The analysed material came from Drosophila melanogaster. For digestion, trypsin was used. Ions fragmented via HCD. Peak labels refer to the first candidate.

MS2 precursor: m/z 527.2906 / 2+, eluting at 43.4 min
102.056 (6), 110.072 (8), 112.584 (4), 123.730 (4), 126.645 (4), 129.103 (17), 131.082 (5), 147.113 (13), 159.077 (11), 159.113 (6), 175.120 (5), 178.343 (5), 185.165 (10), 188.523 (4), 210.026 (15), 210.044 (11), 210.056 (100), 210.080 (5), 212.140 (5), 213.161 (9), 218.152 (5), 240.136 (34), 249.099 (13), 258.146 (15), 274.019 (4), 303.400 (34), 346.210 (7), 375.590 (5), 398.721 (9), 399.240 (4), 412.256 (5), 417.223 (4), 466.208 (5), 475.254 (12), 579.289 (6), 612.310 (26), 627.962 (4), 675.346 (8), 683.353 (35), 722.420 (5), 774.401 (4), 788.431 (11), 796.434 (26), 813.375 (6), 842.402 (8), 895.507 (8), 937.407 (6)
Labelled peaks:
E immonium: 102.06
H immonium: 110.07
y_1-H2O: 129.10
a_2: 131.08
y_1: 147.11
b_2: 159.08
y_2: 218.15
b_3-H2O: 240.14
b_3: 258.15
y_3: 346.21
y_7++: 398.72
AHEQ internal: 466.21
y_4: 475.25
y_5: 612.31
y_6: 683.35
y_7: 796.43
y_8: 895.51
Sequences that fit:
1. ASVLAHEQAK 99%
PTMs: none
Formula: C45H76N14O15
Calculated monoisotopic mass: 1052.5615 Da
Mass error: +4.9 ppm
Explained intensity: 43%
Observed mass: 1052.567 Da
Order not shown by the fragments: A1-S2